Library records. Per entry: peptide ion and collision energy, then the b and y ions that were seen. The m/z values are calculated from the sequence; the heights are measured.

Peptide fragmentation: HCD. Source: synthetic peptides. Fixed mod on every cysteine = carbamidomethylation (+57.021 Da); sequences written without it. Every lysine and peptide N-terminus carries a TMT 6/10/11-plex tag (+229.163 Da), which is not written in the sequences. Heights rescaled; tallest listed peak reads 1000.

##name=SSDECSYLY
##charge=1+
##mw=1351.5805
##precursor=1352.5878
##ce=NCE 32
         m/z       height   Annotation
--------------------------------------
     295.165           10           y2
     317.202          170           b1
     404.234          120           b2
     519.261         1000           b3
     648.304          510           b4
     808.334          570           b5
     895.366          940           b6
    1058.430          890           b7
    1171.514          420           b8
$$$$

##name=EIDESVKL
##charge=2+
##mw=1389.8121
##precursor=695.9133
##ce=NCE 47
         m/z       height   Annotation
--------------------------------------
     359.213         1000           b1
     472.297          200           b2
     489.360          260           y2
     587.324          680           b3
     588.428           80           y3
     675.460           70           y4
     716.366          360           b4
     803.398          310           b5
     804.503           50           y5
     902.467           50           b6
$$$$

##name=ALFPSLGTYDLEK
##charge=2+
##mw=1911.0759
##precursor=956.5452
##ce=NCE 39
         m/z       height   Annotation
--------------------------------------
     301.207          750           b1
     376.276          350           y1
     414.291         1000           b2
     505.318          140           y2
     561.360          630           b3
     618.402          360           y3
     658.413           20           b4
     676.369           20       y10^2+
     733.429          110           y4
     745.445           80           b5
     858.529           40           b6
     896.493           70           y5
     915.550           30           b7
     997.540           40           y6
    1016.598           20           b8
    1054.562          130           y7
    1167.646           50           y8
    1254.678           40           y9
    1294.688           40          b10
    1351.731          190          y10
    1498.799           30          y11
    1611.883           10          y12
$$$$

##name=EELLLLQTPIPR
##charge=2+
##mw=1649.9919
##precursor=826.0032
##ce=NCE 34
         m/z       height   Annotation
--------------------------------------
     175.119          120           y1
     272.172          430           y2
     359.213          590           b1
     385.256           30           y3
     469.295           20        y8^2+
     482.309          410           y4
     488.255          850           b2
     583.356          260           y5
     601.339          650           b3
     711.415          300           y6
     714.424          890           b4
     824.499          560           y7
     827.508         1000           b5
     937.583          480           y8
     940.592          440           b6
    1050.667          390           y9
    1068.650          270           b7
    1163.751          360          y10
    1169.698          250           b8
    1292.794          330          y11
    1379.835          100          b10
$$$$

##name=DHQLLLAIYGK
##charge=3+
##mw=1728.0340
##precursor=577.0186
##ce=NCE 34
         m/z       height   Annotation
--------------------------------------
     298.684           30        y3^2+
     305.661          550        b3^2+
     345.197           10           b1
     355.226           10        y4^2+
     362.203          950        b4^2+
     376.276           80           y1
     418.745         1000        b5^2+
     433.297          530           y2
     475.287          470        b6^2+
     482.256           80           b2
     510.806          300        b7^2+
     596.361          620           y3
     610.315           80           b3
     709.445          180           y4
     723.399           80           b4
     780.482          160           y5
     836.483           70           b5
     893.566           60           y6
     949.567           30           b6
    1006.650           10           y7
    1020.604           40           b7
$$$$

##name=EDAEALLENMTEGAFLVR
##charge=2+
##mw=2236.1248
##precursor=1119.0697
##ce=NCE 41
         m/z       height   Annotation
--------------------------------------
     175.119          420           y1
     274.187           70           y2
     359.213          260           b1
     387.271           40           y3
     474.240         1000           b2
     534.340           60           y4
     545.277          300           b3
     662.398          340           y6
     674.319          760           b4
     745.357          760           b5
     791.441           60           y7
     858.441          560           b6
     892.489           70           y8
     971.525          170           b7
    1100.567          110           b8
    1137.572          100          y10
    1214.610           40           b9
    1266.615          100          y11
    1379.699           70          y12
    1492.783           40          y13
$$$$

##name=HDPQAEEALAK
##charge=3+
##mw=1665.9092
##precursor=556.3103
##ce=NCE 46
         m/z       height   Annotation
--------------------------------------
     184.118           30        b1^2+
     241.632          100        b2^2+
     290.158           80        b3^2+
     354.187          370        b4^2+
     367.229          210           b1
     376.276          310           y1
     389.706          120        b5^2+
     447.313          500           y2
     454.227           40        b6^2+
     482.256         1000           b2
     560.397          180           y3
     579.309          100           b3
     631.434           90           y4
     707.367          120           b4
     760.477           40           y5
     778.405           60           b5
     889.519           10           y6
     907.447           30           b6
$$$$

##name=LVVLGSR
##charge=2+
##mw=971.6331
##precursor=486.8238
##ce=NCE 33
         m/z       height   Annotation
--------------------------------------
     175.119          670           y1
     262.151           50           y2
     319.172          120           y3
     343.254          580           b1
     432.257          130           y4
     442.323          580           b2
     531.325          330           y5
     541.391         1000           b3
     630.393          700           y6
     654.475          570           b4
     711.497          510           b5
     798.529          330           b6
$$$$

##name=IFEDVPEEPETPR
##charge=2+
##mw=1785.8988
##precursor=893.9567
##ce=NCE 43
         m/z       height   Annotation
--------------------------------------
     175.119          350           y1
     272.172          420           y2
     343.254          720           b1
     373.219          300           y3
     490.323          190           b2
     502.262           20           y4
     599.315          590           y5
     619.365          150           b3
     728.357          130           y6
     734.392         1000           b4
     833.461          200           b5
     857.400           20           y7
     930.513           10           b6
     954.453          110           y8
    1053.521          190           y9
    1059.556           40           b7
    1168.548           30          y10
    1188.599           20           b8
    1444.659           20          y12
$$$$

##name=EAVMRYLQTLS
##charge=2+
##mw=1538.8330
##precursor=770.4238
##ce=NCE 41
         m/z       height   Annotation
--------------------------------------
     219.134          121           y2
     359.213          659           b1
     408.734          439        b5^2+
     430.250          615           b2
     529.318         1000           b3
     546.807          110        b7^2+
     610.837          330        b8^2+
     660.359          450           b4
     661.360          374        b9^2+
     880.489           66           y7
    1011.529           66           y8
    1092.607           99           b7
    1110.598           77           y9
    1181.635          176          y10
$$$$

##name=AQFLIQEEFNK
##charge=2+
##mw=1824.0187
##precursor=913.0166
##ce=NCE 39
         m/z       height   Annotation
--------------------------------------
     301.207          630           b1
     376.276          590           y1
     429.266          770           b2
     490.319          330           y2
     576.334          980           b3
     637.387          320           y3
     689.418         1000           b4
     766.430          310           y4
     802.502          450           b5
     895.472          240           y5
     930.561          240           b6
    1023.531          380           y6
    1059.604          180           b7
    1136.615          250           y7
    1188.646          210           b8
    1249.699          180           y8
    1396.767          140           y9
$$$$